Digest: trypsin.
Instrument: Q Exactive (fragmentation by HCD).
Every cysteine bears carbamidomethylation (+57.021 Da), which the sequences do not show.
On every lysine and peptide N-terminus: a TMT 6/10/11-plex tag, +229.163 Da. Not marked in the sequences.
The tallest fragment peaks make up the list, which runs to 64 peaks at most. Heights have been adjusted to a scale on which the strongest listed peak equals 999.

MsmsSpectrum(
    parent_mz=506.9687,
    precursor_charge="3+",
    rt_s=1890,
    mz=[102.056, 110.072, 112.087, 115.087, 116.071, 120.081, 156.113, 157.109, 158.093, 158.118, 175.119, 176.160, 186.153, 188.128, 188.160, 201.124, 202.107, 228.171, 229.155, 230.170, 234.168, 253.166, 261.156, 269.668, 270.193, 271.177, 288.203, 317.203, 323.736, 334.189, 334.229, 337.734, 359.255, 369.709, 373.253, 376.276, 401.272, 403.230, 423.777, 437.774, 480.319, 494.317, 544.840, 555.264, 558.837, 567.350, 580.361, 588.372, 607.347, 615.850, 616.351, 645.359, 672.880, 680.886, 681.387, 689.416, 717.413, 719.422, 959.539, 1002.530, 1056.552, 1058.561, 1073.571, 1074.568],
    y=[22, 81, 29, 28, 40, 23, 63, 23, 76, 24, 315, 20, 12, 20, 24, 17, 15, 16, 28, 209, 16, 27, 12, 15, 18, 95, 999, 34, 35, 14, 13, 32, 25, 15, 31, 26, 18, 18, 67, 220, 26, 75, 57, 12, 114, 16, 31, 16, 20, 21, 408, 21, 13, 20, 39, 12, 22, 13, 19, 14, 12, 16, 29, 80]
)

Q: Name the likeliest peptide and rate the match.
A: SKAELEDLR
Confidence: confident

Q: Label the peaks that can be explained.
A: 102.056 E immonium | 112.087 R-NH3 immonium | 157.109 y1-H2O | 158.093 y1-NH3 | 175.119 y1 | 230.170 cleaved tag | 270.193 y2-H2O | 271.177 y2-NH3 | 288.203 y2 | 317.203 b1 | 337.734 b2^2 | 373.253 b3^2 | 403.230 y3 | 437.774 b4^2 | 494.317 b5^2 | 558.837 b6^2 | 607.347 b7-H2O^2 | 616.351 b7^2 | 645.359 y5

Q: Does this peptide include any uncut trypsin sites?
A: 1 missed, following K2.

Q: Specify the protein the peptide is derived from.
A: E3 ubiquitin-protein ligase BRE1A (Rnf20, Q5DTM8), residues 668 to 676.